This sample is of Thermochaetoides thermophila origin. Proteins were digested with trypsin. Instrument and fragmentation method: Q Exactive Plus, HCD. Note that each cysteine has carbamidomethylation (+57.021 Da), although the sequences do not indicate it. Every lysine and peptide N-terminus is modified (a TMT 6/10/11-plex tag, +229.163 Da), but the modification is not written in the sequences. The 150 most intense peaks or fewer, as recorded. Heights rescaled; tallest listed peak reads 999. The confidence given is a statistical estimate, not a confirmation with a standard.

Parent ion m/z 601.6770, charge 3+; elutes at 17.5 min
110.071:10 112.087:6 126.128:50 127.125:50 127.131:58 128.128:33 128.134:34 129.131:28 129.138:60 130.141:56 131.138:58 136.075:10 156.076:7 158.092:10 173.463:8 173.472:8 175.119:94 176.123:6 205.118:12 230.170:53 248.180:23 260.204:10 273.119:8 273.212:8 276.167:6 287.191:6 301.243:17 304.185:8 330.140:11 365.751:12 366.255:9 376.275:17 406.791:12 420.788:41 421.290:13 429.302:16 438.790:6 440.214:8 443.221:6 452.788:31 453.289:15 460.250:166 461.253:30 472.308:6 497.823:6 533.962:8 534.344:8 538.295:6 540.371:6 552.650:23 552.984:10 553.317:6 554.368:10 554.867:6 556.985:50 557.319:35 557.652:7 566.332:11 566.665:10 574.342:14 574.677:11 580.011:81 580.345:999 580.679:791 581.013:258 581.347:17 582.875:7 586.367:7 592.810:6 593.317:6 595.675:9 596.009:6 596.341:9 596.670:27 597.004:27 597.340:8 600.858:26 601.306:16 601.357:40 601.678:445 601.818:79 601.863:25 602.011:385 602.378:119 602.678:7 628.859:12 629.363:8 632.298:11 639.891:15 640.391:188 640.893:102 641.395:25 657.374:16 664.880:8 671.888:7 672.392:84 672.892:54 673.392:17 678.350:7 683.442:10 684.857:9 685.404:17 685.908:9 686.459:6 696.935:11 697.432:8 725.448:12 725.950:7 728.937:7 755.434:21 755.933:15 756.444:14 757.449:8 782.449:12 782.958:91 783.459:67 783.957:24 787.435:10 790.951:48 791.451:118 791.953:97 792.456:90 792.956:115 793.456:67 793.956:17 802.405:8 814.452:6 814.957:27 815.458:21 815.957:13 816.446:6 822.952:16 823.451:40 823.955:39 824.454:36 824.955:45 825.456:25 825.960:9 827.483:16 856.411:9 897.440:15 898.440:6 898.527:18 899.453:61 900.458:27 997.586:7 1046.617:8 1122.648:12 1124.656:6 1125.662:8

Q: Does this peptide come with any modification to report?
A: Yes, the peptide is modified: oxidation on M2.

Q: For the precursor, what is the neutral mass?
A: 1802.009 Da. Working: subtract the proton mass 1.00728 from the m/z, then multiply by 3.

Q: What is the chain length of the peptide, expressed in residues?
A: Its length is 13 residues.

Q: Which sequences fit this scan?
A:
1. GM[Oxidation]LKPGLGDIGDR, 99%

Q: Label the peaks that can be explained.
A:
112.087	immonium R-NH3
126.128	tag reporter
127.125	tag reporter
127.131	tag reporter
128.128	tag reporter
128.134	tag reporter
129.131	tag reporter
129.138	tag reporter
130.141	tag reporter
131.138	tag reporter
158.092	y1-NH3+
175.119	y1+
176.123	y1+ iso1
230.170	tag ion
273.119	y2-NH3+
287.191	b1+
330.140	y3-NH3+
443.221	y4-NH3+
452.788	b4++
453.289	b4++ iso1
460.250	y4+
461.253	y4+ iso1
580.345	precursor-CH4SO+++
580.679	precursor-CH4SO+++ iso1
581.013	precursor-CH4SO+++ iso2
581.347	precursor-CH4SO+++ iso3
586.367	b7++
595.675	precursor-H2O+++
596.009	precursor-H2O+++ iso1
596.341	precursor-H2O+++ iso2
601.678	precursor+++
602.011	precursor+++ iso1
628.859	y10++
629.363	y10++ iso1
632.298	y6+
672.392	b9++
672.892	b9++ iso1
673.392	b9++ iso2
685.404	y11++
685.908	y11++ iso1
728.937	b10++
802.405	y8+
814.957	b12++
815.458	b12++ iso1
815.957	b12++ iso2
899.453	y9+
900.458	y9+ iso1

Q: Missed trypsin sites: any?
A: No missed sites.